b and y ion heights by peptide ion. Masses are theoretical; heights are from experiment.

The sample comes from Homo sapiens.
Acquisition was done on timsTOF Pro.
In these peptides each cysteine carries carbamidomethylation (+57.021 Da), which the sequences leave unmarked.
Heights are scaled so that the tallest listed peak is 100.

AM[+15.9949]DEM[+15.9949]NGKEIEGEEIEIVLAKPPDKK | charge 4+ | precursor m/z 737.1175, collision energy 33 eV
275.208 ... 33 "y2";
334.107 ... 40 "b3";
390.235 ... 35 "y3";
448.782 ... 46 "y8(2+)";
463.149 ... 42 "b4";
487.287 ... 31 "y4";
498.316 ... 32 "y9(2+)";
519.697 ... 43 "b9(2+)";
554.858 ... 28 "y10(2+)";
576.239 ... 28 "b10(2+)";
584.340 ... 100 "y5";
610.185 ... 30 "b5";
619.379 ... 32 "y11(2+)";
669.271 ... 41 "b12(2+)";
675.921 ... 41 "y12(2+)";
712.435 ... 27 "y6";
724.228 ... 21 "b6";
733.792 ... 34 "b13(2+)";
740.443 ... 27 "y13(2+)";
781.249 ... 26 "b7";
783.472 ... 34 "y7";
798.314 ... 36 "b14(2+)";
833.475 ... 46 "y15(2+)";
854.856 ... 40 "b15(2+)";
896.556 ... 40 "y8";
897.996 ... 46 "y16(2+)";
909.344 ... 5 "b8";
919.377 ... 20 "b16(2+)";
954.538 ... 14 "y17(2+)";
975.919 ... 22 "b17(2+)";
995.625 ... 27 "y9";
1019.059 ... 26 "y18(2+)";
1025.453 ... 5 "b18(2+)";
1038.387 ... 33 "b9";
1108.709 ... 26 "y10";
1111.618 ... 18 "y20(2+)";
1117.514 ... 22 "b20(2+)";
1151.471 ... 42 "b10";
1237.751 ... 38 "y11"

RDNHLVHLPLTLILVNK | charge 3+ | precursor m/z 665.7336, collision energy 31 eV
261.156 ... 39 "y2";
318.664 ... 45 "b5(2+)";
360.224 ... 16 "y3";
386.178 ... 31 "b3";
436.728 ... 100 "b7(2+)";
473.308 ... 49 "y4";
493.270 ... 51 "b8(2+)";
505.834 ... 38 "y9(2+)";
523.237 ... 47 "b4";
541.796 ... 36 "b9(2+)";
562.376 ... 57 "y10(2+)";
586.392 ... 58 "y5";
598.338 ... 40 "b10(2+)";
630.906 ... 50 "y11(2+)";
636.321 ... 39 "b5";
648.862 ... 63 "b11(2+)";
705.404 ... 54 "b12(2+)";
735.390 ... 76 "b6";
761.946 ... 50 "b13(2+)";
800.524 ... 34 "y7";
818.488 ... 30 "b14(2+)";
868.023 ... 25 "b15(2+)";
872.449 ... 43 "b7";
913.608 ... 31 "y8";
1010.661 ... 20 "y9"

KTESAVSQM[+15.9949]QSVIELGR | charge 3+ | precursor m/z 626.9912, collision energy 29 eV
232.140 ... 34 "y2";
345.224 ... 38 "y3";
446.225 ... 27 "b4";
451.259 ... 35 "y8(2+)";
474.267 ... 39 "y4";
489.732 ... 54 "b9(2+)";
517.262 ... 30 "b5";
524.776 ... 40 "y9(2+)";
553.761 ... 31 "b10(2+)";
587.351 ... 100 "y5";
597.277 ... 19 "b11(2+)";
616.330 ... 41 "b6";
632.322 ... 25 "y11(2+)";
646.811 ... 41 "b12(2+)";
686.420 ... 49 "y6";
703.353 ... 15 "b13(2+)";
703.362 ... 31 "b7";
773.452 ... 34 "y7";
831.421 ... 24 "b8";
901.510 ... 20 "y8";
978.456 ... 13 "b9";
1048.546 ... 11 "y9";
1106.515 ... 20 "b10";
1263.636 ... 5 "y11"

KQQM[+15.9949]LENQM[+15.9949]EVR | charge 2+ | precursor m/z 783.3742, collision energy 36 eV
385.219 ... 34 "b3";
403.230 ... 29 "y3";
532.255 ... 16 "b4";
550.265 ... 66 "y4";
678.324 ... 100 "y5";
774.381 ... 42 "b6";
792.367 ... 65 "y6";
888.424 ... 61 "b7";
921.409 ... 34 "y7";
1034.494 ... 29 "y8";
1309.588 ... 97 "y10"

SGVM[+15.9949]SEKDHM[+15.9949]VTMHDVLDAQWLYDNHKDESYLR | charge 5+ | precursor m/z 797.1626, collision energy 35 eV
244.129 ... 61 "b3";
494.214 ... 40 "b9(2+)";
524.265 ... 60 "y8(2+)";
538.298 ... 76 "y4";
567.731 ... 63 "b10(2+)";
581.286 ... 69 "y9(2+)";
607.239 ... 68 "b6";
617.266 ... 61 "b11(2+)";
638.799 ... 82 "y10(2+)";
667.341 ... 21 "y5";
720.331 ... 93 "y11(2+)";
735.334 ... 51 "b7";
776.873 ... 100 "y12(2+)";
782.368 ... 11 "y6";
801.839 ... 54 "b14(2+)";
850.361 ... 46 "b8";
859.353 ... 77 "b15(2+)";
869.913 ... 75 "y13(2+)";
908.887 ... 72 "b16(2+)";
910.463 ... 67 "y7";
933.942 ... 39 "y14(2+)";
969.461 ... 28 "y15(2+)";
987.420 ... 19 "b9";
1022.942 ... 33 "b18(2+)";
1026.974 ... 63 "y16(2+)";
1047.522 ... 44 "y8";
1058.461 ... 27 "b19(2+)";
1083.516 ... 62 "y17(2+)";
1122.490 ... 57 "b20(2+)";
1161.565 ... 10 "y9";
1190.564 ... 84 "y19(2+)";
1215.530 ... 49 "b21(2+)";
1272.072 ... 10 "b22(2+)";
1439.655 ... 10 "y11"

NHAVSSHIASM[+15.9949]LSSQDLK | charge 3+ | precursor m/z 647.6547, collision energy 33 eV
252.109 ... 80 "b2";
260.197 ... 34 "y2";
323.146 ... 100 "b3";
339.177 ... 30 "y6(2+)";
367.172 ... 48 "b7(2+)";
375.224 ... 26 "y3";
422.215 ... 25 "b4";
423.714 ... 23 "b8(2+)";
459.233 ... 33 "b9(2+)";
469.237 ... 34 "y8(2+)";
502.749 ... 66 "b10(2+)";
503.282 ... 73 "y4";
509.247 ... 7 "b5";
512.753 ... 30 "y9(2+)";
576.267 ... 77 "b11(2+)";
590.314 ... 30 "y5";
596.279 ... 54 "b6";
604.813 ... 23 "y11(2+)";
632.809 ... 29 "b12(2+)";
673.343 ... 42 "y12(2+)";
676.325 ... 41 "b13(2+)";
677.346 ... 35 "y6";
716.859 ... 43 "y13(2+)";
719.841 ... 44 "b14(2+)";
733.338 ... 46 "b7";
760.375 ... 28 "y14(2+)";
790.430 ... 33 "y7";
809.909 ... 24 "y15(2+)";
841.384 ... 43 "b16(2+)";
845.427 ... 89 "y16(2+)";
846.422 ... 29 "b8";
917.459 ... 7 "b9";
937.466 ... 15 "y8";
1024.498 ... 28 "y9";
1095.535 ... 31 "y10";
1151.526 ... 32 "b11";
1208.619 ... 7 "y11";
1264.610 ... 12 "b12"

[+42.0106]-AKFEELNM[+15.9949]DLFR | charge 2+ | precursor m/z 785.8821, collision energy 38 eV
242.150 ... 92 "b2";
322.187 ... 100 "y2";
389.218 ... 64 "b3";
435.271 ... 54 "y3";
518.261 ... 29 "b4";
550.298 ... 53 "y4";
647.304 ... 47 "b5";
697.334 ... 79 "y5";
760.388 ... 71 "b6";
811.377 ... 71 "y6";
874.430 ... 49 "b7";
924.461 ... 59 "y7";
1053.503 ... 44 "y8";
1136.493 ... 62 "b9";
1182.546 ... 27 "y9";
1329.614 ... 54 "y10"

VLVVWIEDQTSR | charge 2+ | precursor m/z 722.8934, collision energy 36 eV
597.376 ... 100 "b5";
606.284 ... 29 "y5";
735.327 ... 63 "y6";
848.411 ... 16 "y7";
1133.559 ... 32 "y9"